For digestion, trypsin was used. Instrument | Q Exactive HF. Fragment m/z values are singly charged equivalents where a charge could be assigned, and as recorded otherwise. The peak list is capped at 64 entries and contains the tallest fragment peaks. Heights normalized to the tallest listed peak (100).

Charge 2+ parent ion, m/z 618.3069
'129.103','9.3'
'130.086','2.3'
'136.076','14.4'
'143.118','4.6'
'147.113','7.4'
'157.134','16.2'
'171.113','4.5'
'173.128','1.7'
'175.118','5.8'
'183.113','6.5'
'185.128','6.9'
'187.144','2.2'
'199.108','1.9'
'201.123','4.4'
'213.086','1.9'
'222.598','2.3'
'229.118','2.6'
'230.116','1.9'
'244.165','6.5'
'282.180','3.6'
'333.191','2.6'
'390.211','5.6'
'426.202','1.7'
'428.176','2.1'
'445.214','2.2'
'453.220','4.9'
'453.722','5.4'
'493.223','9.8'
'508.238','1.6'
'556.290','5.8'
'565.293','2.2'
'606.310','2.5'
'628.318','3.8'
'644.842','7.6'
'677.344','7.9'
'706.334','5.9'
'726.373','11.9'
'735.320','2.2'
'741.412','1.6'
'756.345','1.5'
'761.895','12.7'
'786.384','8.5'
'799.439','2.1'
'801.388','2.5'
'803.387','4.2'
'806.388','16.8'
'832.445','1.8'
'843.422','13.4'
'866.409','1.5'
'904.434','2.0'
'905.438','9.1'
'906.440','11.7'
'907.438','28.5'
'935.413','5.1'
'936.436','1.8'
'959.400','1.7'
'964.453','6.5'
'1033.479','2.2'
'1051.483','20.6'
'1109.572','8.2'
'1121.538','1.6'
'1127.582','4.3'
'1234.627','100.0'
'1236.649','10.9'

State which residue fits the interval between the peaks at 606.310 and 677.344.
Between the peaks lies a gap of 71.034, matching alanine (A), for which the residue mass is 71.037.

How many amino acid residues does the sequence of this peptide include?
Number of residues: 11.

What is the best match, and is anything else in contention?
* ALSGTEAIC(cam)WK (firm, 99%)

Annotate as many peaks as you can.
y1-18	129.103
y1-17	130.086
y1	147.113
a2	157.134
b2	185.128
a3	244.165
y2	333.191
y7-18(2+)	445.214
y3	493.223
y4	606.310
y5	677.344
y6	806.388
y7	907.438
y8	964.453
y9-18	1033.479
y9	1051.483

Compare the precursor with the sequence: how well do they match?
theoretical_mz=618.3081; error=-1.9 ppm.

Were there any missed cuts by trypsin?
No missed sites.

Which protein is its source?
T-complex protein 1 subunit delta (SMACR_00605, A0A8S8ZHD3), residues 435 to 445.

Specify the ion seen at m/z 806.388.
The peak at m/z 806.388 is y6: the last 6 residues (EAICWK), charge 1+.